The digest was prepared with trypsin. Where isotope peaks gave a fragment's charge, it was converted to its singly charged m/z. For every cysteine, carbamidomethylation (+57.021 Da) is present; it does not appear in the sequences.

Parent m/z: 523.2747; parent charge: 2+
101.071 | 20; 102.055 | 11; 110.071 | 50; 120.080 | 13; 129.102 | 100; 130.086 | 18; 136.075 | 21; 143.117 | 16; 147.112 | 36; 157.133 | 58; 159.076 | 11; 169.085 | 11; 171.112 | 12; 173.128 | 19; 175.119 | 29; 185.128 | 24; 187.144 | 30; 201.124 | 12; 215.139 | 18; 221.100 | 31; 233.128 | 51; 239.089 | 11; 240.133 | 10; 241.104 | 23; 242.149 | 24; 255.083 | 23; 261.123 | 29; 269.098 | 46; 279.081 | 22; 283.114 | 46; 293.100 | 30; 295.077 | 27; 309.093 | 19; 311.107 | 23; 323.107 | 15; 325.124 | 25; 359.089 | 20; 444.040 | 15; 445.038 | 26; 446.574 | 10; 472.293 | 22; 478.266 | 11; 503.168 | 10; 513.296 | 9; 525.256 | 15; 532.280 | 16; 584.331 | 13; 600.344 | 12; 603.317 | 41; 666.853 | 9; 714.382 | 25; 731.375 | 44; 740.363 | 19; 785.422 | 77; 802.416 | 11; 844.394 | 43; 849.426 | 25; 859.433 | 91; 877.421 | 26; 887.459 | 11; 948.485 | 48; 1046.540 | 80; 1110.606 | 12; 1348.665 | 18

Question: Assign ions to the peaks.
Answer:
ion	m/z
y(1) +R	175.119
y(5)	600.344
y(6) +N	714.382
y(7) +A	785.422
y(8) +Y	948.485
b(2) +PY	261.123
a(2)	233.128
Q immonium	101.071
Y immonium	136.075

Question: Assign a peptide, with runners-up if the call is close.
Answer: PYANQPTVR - confident, 99%

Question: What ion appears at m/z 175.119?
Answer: Identity of m/z 175.119: y(1) - the last residue (R), charge 1+.

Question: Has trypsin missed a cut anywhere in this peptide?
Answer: No missed cleavages.